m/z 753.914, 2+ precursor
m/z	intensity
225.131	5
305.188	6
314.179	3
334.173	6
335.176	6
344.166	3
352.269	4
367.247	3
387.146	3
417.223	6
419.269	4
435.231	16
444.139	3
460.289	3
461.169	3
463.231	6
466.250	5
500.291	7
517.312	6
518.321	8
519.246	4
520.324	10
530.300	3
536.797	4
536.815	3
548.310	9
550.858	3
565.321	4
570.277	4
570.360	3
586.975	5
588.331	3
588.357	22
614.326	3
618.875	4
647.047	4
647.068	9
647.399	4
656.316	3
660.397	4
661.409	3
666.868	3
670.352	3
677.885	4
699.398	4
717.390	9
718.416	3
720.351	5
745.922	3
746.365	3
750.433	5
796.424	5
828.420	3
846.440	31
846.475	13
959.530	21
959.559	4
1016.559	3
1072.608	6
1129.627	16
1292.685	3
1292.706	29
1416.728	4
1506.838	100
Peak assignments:
b4-H2O: 417.223
b4: 435.231
y4: 460.289
y5-NH3: 500.291
y5: 517.312
b5-H2O: 530.300
y10++: 536.797
b5: 548.310
y11++: 565.321
b11++: 588.331
y6: 588.357
y7: 717.390
y8-H2O: 828.420
y8: 846.440
y9: 959.530
y10: 1072.608
y11: 1129.627
y12: 1292.685
Ranked matches: {"TLYGLIEEAGKANK": 0.99}
Theoretical neutral mass: 1505.8090 Da
Matched intensity: 35%
Bonds covered: 10 of 13
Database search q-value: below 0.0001
Precursor neutral mass: 1505.813 Da

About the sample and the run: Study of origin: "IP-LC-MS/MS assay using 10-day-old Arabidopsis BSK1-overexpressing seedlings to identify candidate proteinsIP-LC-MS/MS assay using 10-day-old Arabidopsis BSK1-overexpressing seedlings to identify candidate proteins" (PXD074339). The sample under study is from Arabidopsis thaliana. Sample conditions: material: seedlings; time: 10 days; extract: anti-GFP immunoprecipitation. Peptides were generated by digestion with trypsin. Fragment spectra were generated by CID and measured on timsTOF Pro.